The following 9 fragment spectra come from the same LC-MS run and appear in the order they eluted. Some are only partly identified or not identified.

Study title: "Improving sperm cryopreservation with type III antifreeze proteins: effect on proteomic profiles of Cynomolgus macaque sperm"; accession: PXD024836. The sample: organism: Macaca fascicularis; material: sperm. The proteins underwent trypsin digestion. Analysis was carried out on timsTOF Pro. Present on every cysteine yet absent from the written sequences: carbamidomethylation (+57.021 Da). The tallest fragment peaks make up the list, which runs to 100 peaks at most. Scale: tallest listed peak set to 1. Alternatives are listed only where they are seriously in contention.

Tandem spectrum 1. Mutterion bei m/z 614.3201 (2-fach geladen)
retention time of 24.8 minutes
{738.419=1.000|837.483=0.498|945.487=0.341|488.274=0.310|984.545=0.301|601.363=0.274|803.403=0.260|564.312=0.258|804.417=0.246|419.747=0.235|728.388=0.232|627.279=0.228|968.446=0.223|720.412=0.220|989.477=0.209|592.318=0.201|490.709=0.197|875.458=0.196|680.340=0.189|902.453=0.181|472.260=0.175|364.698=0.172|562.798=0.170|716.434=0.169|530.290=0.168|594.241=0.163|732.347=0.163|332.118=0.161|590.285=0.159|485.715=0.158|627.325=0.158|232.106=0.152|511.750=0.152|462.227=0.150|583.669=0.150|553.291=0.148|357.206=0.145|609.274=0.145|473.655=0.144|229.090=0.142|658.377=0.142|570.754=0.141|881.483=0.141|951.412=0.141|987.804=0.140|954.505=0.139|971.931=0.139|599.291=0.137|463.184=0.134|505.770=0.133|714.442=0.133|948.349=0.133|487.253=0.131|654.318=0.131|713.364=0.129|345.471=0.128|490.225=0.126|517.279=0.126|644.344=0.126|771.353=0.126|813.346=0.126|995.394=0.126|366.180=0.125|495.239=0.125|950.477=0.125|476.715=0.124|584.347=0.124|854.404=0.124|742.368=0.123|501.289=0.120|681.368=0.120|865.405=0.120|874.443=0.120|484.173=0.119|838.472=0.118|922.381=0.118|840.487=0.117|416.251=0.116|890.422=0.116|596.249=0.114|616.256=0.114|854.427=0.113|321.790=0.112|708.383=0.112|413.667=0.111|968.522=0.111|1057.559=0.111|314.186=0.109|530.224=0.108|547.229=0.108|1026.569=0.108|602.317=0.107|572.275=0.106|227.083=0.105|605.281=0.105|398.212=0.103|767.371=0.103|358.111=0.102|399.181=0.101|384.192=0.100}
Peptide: NEFVHINNLK
Confidence: 99%
Calculated monoisotopic mass: 1226.6408 Da | Precursor error: -12.3 ppm | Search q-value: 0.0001 | Cleavage: one end was not made by the enzyme
Annotation: 357.206 y3-NH3; 462.227 a4; 488.274 y4; 490.225 b4; 584.347 y5-NH3; 601.363 y5; 609.274 b5-H2O; 627.279 b5; 738.419 y6; 837.483 y7; 854.427 b7; 951.412 b8-NH3; 968.446 b8; 984.545 y8

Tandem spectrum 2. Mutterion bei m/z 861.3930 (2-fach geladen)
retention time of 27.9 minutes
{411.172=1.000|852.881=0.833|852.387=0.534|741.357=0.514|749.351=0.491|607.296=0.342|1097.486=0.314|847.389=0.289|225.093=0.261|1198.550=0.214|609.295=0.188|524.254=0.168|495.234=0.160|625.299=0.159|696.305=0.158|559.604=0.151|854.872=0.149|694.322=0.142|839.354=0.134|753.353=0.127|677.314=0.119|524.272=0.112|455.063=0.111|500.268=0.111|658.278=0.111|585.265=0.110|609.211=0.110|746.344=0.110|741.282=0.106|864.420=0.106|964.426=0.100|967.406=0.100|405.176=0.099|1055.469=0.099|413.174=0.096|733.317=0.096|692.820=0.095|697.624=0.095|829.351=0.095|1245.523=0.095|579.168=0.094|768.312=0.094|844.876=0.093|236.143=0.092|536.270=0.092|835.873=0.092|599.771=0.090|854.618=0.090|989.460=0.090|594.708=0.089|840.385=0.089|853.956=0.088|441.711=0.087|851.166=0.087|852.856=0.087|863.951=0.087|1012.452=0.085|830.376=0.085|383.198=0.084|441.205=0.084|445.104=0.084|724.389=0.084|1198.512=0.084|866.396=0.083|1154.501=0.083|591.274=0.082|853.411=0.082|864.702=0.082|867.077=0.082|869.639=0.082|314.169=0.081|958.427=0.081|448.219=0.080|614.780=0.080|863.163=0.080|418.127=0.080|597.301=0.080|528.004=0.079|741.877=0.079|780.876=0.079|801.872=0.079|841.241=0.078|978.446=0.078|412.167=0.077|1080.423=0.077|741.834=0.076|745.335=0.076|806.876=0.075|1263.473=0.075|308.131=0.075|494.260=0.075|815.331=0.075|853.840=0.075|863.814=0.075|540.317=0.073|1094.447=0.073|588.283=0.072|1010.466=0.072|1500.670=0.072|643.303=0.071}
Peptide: SHWLTSYTHDFTGLG
Confidence: 99%
Calculated monoisotopic mass: 1720.7845 Da | Precursor error: -7.6 ppm | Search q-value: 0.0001 | Cleavage: one end was not made by the enzyme
Annotation: 411.172 b3; 494.260 y5; 524.254 b4; 591.274 y6-H2O; 599.771 y11 2+; 607.296 b5-H2O; 609.295 y6; 614.780 b10 2+; 625.299 b5; 694.322 b6-H2O; 746.344 y7; 749.351 y13 2+; 847.389 y8; 852.387 precursor-H2O 2+; 852.881 precursor-NH3 2+; 958.427 b8-H2O; 1010.466 y9; 1097.486 y10; 1198.550 y11

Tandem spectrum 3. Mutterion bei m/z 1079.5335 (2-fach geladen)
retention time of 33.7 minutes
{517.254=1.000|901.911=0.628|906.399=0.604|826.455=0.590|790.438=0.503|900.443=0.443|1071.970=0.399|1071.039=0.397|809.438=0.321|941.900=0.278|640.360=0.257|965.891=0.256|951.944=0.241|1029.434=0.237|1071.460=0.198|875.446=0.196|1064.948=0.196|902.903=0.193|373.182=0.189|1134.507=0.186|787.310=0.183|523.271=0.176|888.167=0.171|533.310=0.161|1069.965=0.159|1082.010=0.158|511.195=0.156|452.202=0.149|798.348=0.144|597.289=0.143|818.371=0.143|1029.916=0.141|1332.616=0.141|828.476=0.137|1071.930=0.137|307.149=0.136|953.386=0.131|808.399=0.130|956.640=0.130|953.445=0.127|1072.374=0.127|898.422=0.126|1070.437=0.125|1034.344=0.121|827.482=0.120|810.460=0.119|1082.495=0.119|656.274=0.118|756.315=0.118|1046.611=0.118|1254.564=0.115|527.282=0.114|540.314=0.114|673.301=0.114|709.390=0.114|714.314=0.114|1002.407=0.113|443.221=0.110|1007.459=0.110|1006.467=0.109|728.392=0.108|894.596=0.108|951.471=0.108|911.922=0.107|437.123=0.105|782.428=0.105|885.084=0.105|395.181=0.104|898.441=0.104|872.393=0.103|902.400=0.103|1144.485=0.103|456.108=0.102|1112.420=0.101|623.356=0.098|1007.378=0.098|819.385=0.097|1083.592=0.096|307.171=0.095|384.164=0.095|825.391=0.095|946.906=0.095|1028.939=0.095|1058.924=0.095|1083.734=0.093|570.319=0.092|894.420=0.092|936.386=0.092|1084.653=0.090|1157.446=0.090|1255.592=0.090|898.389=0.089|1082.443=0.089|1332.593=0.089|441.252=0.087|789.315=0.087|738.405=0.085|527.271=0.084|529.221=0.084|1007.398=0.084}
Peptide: TVGTPIASVPGSTN(+0.98)TGTVPGSEK
Confidence: 50%
Annotation: 517.254 y5; 640.360 b7; 709.390 b8-H2O; 826.455 b9; 875.446 y9; 900.443 y19 2+; 1071.039 precursor-NH3 2+; 1332.616 y14

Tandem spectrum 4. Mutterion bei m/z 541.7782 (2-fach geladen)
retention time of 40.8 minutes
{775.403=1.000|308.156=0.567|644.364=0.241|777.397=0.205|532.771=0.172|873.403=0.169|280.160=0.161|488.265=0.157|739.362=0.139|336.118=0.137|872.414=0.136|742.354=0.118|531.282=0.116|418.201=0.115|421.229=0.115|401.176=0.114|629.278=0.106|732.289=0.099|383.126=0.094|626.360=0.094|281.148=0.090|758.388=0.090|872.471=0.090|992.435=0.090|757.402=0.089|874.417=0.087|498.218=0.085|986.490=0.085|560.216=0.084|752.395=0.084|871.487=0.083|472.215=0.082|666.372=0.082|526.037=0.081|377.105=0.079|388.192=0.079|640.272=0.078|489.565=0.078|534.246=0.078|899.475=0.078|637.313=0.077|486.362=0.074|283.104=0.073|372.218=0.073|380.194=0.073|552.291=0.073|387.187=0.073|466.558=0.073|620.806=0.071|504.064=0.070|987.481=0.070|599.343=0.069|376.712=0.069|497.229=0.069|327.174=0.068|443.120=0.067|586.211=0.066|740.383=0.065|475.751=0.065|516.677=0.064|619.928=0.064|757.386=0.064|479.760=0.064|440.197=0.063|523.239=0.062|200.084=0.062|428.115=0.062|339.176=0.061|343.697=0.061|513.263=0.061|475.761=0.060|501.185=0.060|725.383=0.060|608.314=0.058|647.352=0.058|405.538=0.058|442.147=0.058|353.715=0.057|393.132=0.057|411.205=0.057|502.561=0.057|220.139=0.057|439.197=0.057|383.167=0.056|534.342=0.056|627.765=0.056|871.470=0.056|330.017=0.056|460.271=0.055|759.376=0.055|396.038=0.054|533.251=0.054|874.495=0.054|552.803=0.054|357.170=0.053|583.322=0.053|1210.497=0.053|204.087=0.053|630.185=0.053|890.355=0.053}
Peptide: D(-18.01)PIMILQDR
Confidence: 85%
Calculated monoisotopic mass: 1081.5590 Da | Precursor error: -15.8 ppm | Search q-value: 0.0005
Annotation: 280.160 a3; 308.156 b3; 357.170 int LQD; 401.176 y3-NH3; 418.201 y3; 439.197 b4; 531.282 y4; 532.771 precursor-H2O 2+; 626.360 y5-H2O; 644.364 y5; 647.352 b6-H2O; 757.402 y6-H2O; 758.388 y6-NH3; 775.403 y6; 871.470 y7-NH3

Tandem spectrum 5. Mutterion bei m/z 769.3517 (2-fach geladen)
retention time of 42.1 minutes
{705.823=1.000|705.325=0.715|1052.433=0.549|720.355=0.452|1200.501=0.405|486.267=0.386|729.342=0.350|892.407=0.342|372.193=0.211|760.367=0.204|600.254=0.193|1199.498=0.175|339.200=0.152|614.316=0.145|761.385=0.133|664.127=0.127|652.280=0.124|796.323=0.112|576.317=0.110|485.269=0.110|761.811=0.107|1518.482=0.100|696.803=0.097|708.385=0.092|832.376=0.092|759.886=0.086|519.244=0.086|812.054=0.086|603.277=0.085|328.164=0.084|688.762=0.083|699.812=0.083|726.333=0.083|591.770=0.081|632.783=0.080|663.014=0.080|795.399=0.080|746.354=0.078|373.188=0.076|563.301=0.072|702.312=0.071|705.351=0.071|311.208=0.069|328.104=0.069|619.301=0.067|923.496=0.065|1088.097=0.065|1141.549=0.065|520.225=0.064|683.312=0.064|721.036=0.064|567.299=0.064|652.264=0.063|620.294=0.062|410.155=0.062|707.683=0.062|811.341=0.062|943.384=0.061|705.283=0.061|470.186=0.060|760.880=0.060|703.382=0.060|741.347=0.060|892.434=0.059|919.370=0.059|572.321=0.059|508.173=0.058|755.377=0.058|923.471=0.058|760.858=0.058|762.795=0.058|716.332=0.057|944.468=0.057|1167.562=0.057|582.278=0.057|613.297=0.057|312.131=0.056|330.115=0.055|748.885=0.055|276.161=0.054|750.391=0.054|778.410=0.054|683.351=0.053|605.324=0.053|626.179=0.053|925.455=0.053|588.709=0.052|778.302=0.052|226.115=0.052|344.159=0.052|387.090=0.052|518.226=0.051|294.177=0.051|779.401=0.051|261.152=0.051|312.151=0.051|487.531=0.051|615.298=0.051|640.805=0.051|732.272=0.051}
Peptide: GAPIFCYDEINT(-18.01)R
Confidence: 80%
Annotation: 226.115 b3; 339.200 b4; 372.193 y3; 486.267 b5; 600.254 y9 2+; 614.316 y5; 696.803 y11-NH3 2+; 705.325 y11 2+; 705.823 y11 2+ isotope; 729.342 y6; 796.323 int PIFCYD; 892.407 y7; 1052.433 y8; 1199.498 y9

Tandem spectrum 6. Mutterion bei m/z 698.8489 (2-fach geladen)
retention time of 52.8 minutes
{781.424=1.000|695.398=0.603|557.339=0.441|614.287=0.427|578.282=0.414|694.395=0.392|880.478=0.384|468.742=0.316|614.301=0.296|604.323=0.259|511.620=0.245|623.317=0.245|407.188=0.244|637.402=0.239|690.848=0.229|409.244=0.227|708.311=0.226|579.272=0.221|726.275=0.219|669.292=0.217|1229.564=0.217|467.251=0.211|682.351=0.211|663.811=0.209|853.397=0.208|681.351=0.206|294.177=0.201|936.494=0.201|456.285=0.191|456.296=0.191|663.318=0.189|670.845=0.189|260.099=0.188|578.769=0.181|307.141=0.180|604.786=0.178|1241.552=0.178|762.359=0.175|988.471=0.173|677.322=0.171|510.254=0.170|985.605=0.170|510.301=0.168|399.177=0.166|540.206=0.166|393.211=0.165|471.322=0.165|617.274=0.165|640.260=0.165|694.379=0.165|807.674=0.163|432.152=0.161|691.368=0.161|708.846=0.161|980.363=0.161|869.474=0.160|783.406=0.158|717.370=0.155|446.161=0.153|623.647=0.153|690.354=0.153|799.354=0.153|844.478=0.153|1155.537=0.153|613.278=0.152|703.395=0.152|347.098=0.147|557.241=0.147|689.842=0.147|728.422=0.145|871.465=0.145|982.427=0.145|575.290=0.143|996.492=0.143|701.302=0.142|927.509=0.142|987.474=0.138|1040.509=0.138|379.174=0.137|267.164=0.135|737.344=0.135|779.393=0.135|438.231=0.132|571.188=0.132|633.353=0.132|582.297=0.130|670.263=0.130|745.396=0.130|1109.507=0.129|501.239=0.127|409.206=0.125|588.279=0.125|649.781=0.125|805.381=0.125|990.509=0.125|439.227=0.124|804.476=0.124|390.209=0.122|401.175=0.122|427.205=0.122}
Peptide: GIADCVSHTPALR
Confidence: 99%
Calculated monoisotopic mass: 1395.6929 Da | Precursor error: -6.9 ppm | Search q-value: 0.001 | Cleavage: one end was not made by the enzyme
Annotation: 456.296 y4; 557.339 y5; 578.282 y10 2+; 604.786 y11-H2O 2+; 689.842 precursor-H2O 2+; 690.354 precursor-NH3 2+; 694.395 y6; 781.424 y7; 1109.507 b11; 1155.537 y10

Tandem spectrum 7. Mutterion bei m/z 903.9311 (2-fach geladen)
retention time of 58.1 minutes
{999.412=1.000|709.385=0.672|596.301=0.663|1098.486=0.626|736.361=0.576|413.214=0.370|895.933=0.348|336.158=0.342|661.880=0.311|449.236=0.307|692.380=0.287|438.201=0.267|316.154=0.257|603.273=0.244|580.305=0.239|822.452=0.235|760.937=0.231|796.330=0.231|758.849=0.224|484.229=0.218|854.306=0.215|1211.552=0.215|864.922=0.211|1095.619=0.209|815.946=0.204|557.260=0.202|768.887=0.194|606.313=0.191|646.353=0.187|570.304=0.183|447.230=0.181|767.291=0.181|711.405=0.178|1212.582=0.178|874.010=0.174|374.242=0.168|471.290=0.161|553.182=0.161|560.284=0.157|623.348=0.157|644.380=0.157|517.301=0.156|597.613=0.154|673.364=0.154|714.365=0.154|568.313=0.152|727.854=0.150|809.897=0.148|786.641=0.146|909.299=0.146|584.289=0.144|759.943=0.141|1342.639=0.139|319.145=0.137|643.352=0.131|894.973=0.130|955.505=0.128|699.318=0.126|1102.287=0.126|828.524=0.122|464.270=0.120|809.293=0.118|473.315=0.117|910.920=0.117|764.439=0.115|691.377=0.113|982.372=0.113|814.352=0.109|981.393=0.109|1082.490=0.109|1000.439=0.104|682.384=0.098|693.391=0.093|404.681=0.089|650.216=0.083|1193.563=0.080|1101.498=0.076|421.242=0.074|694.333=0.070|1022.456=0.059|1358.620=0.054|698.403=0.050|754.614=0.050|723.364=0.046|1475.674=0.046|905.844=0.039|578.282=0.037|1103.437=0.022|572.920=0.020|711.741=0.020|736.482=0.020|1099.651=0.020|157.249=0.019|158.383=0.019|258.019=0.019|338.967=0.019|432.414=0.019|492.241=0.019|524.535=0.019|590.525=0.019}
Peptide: STFLFLVGQDDHNWK
Confidence: 99%
Calculated monoisotopic mass: 1805.8737 Da | Precursor error: -14.4 ppm | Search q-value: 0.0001 | Cleavage: one end was not made by the enzyme
Annotation: 336.158 b3; 374.242 int LFL; 421.242 a4; 447.230 y3; 449.236 b4; 578.282 b5-H2O; 584.289 y4; 596.301 b5; 691.377 b6-H2O; 699.318 y5; 709.385 b6; 727.854 y12-NH3 2+; 736.361 y12 2+; 796.330 y6-H2O; 809.897 y13 2+; 814.352 y6; 981.393 y8-H2O; 999.412 y8; 1098.486 y9; 1193.563 y10-H2O; 1211.552 y10; 1342.639 b12-H2O; 1358.620 y11

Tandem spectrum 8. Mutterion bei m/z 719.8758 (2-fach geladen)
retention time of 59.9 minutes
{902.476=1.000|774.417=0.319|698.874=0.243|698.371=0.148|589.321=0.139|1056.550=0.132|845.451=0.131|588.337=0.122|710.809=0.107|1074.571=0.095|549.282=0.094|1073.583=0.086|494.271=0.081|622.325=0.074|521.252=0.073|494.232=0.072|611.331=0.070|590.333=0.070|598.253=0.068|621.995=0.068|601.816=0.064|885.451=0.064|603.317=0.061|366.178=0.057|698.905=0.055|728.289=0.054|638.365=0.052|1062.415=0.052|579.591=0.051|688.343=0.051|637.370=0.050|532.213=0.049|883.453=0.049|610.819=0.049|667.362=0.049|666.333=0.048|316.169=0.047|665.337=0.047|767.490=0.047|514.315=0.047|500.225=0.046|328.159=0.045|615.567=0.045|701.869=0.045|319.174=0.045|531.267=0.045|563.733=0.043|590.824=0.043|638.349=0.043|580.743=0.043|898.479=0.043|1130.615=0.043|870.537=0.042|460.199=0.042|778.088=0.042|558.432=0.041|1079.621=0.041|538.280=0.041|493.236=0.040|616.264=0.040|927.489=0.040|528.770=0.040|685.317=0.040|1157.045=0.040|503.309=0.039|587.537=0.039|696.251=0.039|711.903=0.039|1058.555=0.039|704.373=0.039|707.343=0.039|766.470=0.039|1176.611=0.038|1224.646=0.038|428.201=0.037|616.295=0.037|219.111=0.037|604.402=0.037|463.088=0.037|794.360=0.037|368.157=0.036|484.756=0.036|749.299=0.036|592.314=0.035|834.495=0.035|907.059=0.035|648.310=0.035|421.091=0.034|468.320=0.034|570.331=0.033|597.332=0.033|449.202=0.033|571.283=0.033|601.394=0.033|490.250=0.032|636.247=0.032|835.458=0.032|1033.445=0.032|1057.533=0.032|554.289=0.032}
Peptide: AFFK(+43.01)GAWSNVLR
Confidence: 90%
Calculated monoisotopic mass: 1437.7517 Da | Precursor error: -10.2 ppm | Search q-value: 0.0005
Annotation: 219.111 b2; 366.178 b3; 528.770 y9-NH3 2+; 570.331 y5-H2O; 588.337 y5; 601.816 y10-H2O 2+; 610.819 y10 2+; 648.310 b6-NH3; 665.337 b6; 774.417 y6; 845.451 y7; 885.451 y8-NH3; 902.476 y8; 1056.550 y9-NH3; 1073.583 y9

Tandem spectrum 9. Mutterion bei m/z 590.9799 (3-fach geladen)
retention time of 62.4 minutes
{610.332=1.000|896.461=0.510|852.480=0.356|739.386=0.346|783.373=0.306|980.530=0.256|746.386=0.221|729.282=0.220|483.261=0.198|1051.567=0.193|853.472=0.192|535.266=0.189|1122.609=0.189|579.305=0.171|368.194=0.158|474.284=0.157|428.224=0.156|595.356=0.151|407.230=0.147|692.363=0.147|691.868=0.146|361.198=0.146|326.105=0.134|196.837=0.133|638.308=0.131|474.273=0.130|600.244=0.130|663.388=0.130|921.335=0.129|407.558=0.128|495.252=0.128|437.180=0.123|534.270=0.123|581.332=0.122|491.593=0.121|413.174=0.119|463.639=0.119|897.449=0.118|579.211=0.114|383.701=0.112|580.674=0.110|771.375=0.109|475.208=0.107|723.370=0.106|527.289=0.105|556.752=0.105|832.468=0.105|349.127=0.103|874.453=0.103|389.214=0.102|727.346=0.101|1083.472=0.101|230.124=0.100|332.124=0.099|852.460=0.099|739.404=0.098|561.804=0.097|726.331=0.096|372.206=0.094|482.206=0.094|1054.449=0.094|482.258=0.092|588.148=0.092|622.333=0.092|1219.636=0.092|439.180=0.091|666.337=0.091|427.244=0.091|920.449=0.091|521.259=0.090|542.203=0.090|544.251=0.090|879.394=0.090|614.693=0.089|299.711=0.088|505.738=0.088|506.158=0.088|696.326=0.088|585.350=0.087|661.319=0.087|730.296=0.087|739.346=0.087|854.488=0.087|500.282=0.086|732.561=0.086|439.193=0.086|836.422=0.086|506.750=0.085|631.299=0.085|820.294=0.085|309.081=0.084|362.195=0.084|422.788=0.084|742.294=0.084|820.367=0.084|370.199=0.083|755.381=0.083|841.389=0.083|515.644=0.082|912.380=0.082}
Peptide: QFLYPAAQLQHLWR
Confidence: 99%
Calculated monoisotopic mass: 1769.9366 Da | Precursor error: -10.5 ppm | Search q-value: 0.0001 | Cleavage: one end was not made by the enzyme
Annotation: 361.198 y2; 370.199 y5 2+; 389.214 b3; 474.284 y3; 482.258 y7-NH3 2+; 534.270 b4-H2O; 561.804 y9 2+; 610.332 y10 2+; 691.868 y11 2+; 692.363 y11 2+ isotope; 739.404 y5; 852.480 y6; 980.530 y7; 1051.567 y8; 1122.609 y9; 1219.636 y10